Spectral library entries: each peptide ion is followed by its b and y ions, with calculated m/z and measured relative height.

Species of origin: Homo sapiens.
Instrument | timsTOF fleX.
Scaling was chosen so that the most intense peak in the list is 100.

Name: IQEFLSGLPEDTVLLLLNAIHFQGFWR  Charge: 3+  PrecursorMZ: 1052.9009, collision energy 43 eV
518.261:85 = b4|581.301:64 = y9^2|631.345:95 = b5|775.398:80 = b7|888.483:95 = b8|1135.110:85 = y19^2|
1220.163:45 = y21^2|1458.276:100 = y25^2

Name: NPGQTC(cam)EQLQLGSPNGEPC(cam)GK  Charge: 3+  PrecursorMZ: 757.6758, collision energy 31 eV
364.165:43 = y3|397.183:22 = b4|429.692:100 = y8^2|461.218:56 = y4|473.208:84 = y9^2|501.719:24 = y10^2|
558.261:30 = y11^2|622.290:52 = y12^2|647.282:67 = y6|658.261:40 = b6|678.832:36 = y13^2|761.325:27 = y7|
787.304:26 = b7|858.377:50 = y8|915.362:30 = b8|945.409:36 = y9|1002.431:53 = y10|1028.447:34 = b9|
1030.462:17 = y19^2|1115.515:38 = y11|1156.505:7 = b10|1243.574:27 = y12|1269.589:69 = b11|1326.611:29 = b12|
1413.643:31 = b13

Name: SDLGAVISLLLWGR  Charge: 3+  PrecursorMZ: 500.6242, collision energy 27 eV
418.220:66 = y3|444.209:98 = b5|531.304:40 = y4|543.277:85 = b6|564.350:43 = y10^2|644.388:76 = y5|
649.403:100 = y12^2|743.393:85 = b8|757.472:99 = y6|844.504:76 = y7